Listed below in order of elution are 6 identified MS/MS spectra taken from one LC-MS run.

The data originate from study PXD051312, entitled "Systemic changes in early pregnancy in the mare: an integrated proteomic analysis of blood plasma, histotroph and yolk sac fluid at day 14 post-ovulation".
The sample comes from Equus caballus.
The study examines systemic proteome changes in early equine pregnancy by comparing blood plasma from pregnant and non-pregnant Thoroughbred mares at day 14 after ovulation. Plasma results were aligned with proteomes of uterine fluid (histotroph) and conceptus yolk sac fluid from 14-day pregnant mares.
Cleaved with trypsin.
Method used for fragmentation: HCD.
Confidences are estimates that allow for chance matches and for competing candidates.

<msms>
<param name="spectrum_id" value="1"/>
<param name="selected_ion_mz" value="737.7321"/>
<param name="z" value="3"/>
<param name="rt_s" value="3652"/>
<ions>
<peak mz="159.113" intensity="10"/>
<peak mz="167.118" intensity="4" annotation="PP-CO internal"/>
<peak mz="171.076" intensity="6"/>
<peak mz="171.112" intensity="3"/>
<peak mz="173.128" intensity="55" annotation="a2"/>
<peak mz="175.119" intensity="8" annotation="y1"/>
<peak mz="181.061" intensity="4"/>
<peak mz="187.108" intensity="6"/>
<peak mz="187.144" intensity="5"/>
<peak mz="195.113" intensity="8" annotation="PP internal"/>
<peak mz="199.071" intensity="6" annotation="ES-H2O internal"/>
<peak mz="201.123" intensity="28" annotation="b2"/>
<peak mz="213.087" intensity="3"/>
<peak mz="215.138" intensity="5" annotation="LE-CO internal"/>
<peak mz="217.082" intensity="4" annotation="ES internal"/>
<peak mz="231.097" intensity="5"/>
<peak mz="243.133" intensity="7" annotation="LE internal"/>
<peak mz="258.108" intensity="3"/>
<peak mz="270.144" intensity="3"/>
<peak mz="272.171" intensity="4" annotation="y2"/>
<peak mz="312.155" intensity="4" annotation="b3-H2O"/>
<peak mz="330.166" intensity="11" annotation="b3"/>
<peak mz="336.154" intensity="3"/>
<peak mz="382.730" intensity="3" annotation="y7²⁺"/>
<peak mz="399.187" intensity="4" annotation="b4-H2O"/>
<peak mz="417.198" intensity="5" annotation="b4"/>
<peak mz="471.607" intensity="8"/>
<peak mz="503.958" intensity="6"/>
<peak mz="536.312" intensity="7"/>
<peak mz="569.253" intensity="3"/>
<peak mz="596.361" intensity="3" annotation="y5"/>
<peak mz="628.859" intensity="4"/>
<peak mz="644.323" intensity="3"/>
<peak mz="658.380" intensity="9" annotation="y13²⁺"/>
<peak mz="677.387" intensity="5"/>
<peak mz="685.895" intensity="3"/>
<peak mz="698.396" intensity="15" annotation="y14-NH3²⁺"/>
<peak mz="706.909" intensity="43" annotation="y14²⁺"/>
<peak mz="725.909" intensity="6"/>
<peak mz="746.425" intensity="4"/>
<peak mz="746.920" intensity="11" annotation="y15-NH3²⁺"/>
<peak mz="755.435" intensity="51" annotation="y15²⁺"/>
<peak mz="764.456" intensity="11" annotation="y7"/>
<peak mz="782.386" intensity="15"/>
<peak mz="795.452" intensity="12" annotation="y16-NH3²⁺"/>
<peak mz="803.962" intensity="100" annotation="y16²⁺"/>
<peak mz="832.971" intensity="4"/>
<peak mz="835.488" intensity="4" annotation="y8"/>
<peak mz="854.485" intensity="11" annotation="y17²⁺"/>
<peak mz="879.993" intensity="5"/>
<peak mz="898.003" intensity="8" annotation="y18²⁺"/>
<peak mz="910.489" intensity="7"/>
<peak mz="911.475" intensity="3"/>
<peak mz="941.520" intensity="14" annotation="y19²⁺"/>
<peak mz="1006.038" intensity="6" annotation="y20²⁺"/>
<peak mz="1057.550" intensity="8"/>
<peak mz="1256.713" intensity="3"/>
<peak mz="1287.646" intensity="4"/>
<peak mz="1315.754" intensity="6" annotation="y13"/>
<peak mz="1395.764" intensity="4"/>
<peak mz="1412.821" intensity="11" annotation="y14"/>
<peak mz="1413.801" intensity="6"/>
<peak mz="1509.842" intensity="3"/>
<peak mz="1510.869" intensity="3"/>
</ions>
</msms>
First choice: SLESSTPPPPAQALAPAPARPR
P(correct): 99%

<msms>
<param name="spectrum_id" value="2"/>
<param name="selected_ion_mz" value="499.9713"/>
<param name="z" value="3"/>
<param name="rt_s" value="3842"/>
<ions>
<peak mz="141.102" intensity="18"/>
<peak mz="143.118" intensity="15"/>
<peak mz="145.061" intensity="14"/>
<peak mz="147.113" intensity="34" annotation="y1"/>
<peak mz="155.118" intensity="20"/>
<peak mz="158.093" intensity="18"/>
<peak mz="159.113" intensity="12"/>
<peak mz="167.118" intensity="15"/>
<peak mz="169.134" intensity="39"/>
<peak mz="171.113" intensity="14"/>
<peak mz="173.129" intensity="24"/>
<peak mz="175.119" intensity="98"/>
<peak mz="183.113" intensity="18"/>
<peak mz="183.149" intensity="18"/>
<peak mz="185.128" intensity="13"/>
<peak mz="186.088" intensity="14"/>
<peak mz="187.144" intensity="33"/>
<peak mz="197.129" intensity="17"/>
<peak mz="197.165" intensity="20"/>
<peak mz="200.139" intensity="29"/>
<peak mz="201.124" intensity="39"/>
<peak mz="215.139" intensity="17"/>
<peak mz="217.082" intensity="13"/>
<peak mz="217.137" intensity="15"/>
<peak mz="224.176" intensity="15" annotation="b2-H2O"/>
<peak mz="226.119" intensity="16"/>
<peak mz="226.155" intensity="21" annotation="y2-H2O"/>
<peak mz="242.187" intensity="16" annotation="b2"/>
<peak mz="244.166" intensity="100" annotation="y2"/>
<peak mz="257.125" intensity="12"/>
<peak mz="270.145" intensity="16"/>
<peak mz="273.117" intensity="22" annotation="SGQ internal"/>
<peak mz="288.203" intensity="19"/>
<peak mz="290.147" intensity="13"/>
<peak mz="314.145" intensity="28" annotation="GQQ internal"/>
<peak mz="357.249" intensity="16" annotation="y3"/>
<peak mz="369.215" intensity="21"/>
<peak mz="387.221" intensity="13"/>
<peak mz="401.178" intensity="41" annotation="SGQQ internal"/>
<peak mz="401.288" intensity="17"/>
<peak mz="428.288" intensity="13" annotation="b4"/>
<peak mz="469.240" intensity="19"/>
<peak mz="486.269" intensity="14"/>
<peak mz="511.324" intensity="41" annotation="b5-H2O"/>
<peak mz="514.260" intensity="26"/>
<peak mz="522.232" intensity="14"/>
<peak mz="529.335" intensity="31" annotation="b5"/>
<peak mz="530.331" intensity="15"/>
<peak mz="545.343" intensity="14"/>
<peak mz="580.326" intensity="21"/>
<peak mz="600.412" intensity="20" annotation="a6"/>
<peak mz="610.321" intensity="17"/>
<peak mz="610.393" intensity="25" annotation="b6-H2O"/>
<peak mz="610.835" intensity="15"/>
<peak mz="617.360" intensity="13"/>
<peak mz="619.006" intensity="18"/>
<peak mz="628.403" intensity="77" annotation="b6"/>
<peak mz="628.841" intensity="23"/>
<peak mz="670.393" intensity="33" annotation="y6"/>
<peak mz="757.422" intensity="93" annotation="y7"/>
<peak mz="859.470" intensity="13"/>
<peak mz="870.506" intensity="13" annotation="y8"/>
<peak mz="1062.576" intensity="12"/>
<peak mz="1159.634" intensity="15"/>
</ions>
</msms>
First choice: KLSVTVISGQQLPK
P(correct): 99%

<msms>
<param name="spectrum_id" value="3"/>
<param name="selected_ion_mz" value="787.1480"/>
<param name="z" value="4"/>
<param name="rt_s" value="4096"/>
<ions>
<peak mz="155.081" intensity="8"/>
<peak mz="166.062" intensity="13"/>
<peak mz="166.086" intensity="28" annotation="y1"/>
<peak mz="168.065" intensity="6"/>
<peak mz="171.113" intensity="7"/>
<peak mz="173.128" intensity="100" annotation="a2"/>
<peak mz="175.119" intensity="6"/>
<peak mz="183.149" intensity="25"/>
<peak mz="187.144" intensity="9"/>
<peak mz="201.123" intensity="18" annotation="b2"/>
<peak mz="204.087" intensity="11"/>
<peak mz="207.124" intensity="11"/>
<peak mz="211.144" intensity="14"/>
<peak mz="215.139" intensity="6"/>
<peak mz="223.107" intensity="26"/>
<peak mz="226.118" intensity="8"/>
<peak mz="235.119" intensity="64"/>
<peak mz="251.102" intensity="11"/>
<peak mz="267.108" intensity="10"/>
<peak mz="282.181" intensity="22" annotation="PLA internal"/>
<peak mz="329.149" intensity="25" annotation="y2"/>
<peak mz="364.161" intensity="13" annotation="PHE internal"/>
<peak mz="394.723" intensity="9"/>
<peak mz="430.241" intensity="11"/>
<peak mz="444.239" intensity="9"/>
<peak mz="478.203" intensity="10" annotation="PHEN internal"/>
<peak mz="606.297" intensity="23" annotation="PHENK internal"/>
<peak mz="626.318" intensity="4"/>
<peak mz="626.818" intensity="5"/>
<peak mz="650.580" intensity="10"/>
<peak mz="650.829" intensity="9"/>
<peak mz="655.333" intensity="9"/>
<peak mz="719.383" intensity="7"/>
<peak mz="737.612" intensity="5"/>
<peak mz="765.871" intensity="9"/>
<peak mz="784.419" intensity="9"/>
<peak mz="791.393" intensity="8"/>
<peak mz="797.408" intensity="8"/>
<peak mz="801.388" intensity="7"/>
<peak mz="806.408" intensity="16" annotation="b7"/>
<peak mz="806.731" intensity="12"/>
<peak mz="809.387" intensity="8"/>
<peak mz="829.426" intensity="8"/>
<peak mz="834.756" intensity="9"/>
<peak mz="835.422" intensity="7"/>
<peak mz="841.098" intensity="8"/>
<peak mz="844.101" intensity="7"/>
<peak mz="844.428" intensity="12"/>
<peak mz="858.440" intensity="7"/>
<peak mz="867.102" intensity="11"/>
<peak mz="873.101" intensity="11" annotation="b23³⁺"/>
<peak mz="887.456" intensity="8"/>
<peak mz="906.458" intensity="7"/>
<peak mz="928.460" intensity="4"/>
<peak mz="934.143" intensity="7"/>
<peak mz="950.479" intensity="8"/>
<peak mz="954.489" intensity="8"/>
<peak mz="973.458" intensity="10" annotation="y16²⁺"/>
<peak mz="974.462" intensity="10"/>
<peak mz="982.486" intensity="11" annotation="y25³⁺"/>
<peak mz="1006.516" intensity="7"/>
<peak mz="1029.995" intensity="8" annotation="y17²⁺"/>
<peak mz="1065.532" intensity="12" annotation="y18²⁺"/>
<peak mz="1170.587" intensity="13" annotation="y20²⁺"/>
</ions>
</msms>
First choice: SLPHENKPLALSSYQTNKARHDELSYF
P(correct): 90%

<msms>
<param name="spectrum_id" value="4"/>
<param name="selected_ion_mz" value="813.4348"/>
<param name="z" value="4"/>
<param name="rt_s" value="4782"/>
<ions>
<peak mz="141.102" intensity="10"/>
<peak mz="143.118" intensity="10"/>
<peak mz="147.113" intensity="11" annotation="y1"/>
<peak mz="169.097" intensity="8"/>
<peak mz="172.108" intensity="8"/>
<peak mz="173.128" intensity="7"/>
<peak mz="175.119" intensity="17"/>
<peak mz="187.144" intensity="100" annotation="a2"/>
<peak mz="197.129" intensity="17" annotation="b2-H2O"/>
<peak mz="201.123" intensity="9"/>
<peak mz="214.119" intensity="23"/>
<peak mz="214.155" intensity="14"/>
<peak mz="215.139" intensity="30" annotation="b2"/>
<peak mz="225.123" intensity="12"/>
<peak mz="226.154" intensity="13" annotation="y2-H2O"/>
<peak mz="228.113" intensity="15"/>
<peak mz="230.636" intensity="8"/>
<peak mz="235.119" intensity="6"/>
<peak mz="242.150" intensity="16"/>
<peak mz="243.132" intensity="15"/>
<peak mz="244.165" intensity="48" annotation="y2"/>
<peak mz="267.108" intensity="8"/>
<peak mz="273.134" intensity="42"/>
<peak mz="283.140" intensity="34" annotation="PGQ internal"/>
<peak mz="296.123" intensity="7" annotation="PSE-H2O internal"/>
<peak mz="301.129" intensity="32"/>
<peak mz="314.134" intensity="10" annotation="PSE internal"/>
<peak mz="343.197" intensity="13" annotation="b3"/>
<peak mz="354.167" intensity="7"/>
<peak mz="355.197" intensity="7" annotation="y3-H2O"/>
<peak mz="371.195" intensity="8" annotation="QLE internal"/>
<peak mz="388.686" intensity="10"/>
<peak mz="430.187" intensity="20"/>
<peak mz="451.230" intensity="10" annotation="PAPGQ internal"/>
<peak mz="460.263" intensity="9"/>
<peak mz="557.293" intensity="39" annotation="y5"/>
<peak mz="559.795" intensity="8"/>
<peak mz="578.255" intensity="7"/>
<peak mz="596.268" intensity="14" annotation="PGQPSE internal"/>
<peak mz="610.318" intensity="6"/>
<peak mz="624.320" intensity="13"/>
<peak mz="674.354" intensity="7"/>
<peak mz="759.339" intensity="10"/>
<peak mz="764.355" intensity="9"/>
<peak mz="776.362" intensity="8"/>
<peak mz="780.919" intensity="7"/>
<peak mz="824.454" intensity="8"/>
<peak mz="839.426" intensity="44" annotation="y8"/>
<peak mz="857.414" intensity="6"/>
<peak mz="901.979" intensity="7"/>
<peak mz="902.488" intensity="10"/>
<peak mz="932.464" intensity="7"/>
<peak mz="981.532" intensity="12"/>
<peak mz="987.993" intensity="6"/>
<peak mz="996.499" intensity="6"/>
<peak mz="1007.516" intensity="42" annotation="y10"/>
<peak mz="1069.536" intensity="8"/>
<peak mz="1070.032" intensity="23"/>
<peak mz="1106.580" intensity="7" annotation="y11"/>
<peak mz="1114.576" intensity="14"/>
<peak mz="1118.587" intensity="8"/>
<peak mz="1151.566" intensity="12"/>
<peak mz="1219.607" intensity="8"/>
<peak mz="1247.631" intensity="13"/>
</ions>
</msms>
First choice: TLQLELSLPHRPLGPPEHEVPAPGQPSEPK
P(correct): 90%

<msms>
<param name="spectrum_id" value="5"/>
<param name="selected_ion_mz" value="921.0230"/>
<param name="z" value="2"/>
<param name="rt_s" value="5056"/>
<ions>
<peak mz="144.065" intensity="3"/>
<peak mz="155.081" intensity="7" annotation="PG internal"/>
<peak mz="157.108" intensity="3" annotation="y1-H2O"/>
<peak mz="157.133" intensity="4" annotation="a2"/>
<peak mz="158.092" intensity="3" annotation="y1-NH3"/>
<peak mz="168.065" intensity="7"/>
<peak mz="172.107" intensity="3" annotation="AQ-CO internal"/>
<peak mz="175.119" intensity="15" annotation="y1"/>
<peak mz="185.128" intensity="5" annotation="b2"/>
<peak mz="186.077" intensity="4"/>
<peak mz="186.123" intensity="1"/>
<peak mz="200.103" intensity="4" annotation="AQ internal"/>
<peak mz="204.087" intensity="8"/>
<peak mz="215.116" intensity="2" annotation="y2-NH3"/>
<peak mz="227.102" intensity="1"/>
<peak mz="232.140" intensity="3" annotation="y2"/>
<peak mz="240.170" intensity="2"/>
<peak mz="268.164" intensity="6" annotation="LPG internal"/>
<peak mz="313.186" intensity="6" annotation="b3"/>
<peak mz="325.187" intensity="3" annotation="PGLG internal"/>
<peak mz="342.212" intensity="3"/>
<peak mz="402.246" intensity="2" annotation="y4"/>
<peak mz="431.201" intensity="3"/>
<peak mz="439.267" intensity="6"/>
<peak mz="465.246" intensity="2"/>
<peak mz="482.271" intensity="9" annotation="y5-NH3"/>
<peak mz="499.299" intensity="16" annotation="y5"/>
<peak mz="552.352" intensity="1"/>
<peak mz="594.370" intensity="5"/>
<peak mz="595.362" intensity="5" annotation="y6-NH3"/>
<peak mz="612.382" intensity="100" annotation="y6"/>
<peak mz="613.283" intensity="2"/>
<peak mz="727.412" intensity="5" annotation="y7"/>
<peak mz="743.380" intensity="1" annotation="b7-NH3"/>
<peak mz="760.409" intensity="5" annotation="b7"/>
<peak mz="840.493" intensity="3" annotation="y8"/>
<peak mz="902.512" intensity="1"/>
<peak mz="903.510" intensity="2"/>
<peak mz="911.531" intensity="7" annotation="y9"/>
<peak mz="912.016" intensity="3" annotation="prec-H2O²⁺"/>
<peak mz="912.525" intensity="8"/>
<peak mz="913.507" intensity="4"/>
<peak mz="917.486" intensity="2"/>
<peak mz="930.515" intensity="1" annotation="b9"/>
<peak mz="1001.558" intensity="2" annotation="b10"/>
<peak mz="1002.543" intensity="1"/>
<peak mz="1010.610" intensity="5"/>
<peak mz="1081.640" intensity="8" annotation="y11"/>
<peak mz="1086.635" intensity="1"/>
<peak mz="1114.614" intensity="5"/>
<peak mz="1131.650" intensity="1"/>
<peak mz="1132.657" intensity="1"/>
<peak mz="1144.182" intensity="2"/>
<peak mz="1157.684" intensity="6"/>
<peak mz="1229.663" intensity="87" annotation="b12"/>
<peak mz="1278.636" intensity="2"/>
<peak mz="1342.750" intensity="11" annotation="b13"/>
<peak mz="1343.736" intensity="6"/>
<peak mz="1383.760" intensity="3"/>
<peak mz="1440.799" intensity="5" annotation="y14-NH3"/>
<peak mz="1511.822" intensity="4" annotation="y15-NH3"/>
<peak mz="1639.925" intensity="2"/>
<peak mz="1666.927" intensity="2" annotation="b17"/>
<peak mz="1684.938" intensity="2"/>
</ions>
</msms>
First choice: LAQAGYRAVAIDLPGLGR
P(correct): 99%

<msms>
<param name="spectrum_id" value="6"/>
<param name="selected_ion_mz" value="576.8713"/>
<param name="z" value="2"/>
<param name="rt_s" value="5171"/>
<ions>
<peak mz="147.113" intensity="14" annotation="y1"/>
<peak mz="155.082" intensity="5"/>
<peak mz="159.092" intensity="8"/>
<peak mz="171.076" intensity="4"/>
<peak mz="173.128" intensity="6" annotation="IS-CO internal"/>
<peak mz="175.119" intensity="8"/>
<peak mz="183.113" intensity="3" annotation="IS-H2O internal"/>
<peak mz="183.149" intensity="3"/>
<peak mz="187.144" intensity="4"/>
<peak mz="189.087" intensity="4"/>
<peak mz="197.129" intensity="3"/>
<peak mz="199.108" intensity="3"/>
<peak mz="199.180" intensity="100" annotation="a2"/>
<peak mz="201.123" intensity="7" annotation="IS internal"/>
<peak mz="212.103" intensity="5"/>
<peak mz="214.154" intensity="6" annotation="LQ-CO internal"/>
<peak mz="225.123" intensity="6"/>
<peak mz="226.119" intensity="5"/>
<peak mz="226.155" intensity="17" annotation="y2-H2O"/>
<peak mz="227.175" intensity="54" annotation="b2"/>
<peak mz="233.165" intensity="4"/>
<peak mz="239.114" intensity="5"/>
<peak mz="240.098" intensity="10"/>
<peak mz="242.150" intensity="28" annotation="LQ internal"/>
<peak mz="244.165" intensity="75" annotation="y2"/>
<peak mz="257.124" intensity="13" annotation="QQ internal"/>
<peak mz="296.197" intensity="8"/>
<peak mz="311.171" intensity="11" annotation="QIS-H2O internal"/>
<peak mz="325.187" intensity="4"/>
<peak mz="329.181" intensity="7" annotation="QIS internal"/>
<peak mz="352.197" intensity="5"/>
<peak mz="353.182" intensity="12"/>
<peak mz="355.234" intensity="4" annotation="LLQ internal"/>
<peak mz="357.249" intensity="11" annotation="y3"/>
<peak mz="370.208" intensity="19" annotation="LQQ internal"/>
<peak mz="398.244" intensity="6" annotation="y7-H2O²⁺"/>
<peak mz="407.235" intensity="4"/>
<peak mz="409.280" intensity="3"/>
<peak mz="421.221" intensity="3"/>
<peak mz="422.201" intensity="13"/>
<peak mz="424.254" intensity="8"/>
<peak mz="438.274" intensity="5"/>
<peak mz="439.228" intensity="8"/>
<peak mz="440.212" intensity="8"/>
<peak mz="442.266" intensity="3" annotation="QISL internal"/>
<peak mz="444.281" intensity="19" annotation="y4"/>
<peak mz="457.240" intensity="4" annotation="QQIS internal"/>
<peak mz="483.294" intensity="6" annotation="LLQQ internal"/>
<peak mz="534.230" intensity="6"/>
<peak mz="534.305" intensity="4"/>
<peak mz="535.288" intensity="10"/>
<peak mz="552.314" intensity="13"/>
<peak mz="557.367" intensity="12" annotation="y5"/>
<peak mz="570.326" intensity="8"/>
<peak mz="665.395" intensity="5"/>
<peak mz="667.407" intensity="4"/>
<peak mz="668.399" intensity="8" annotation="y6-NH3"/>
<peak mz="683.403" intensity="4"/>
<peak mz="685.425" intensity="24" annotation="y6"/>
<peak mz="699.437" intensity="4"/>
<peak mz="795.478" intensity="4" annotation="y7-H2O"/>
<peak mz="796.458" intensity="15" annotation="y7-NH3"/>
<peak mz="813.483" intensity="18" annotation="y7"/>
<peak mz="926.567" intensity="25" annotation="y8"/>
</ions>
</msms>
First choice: LLLQQISLPK
P(correct): 99%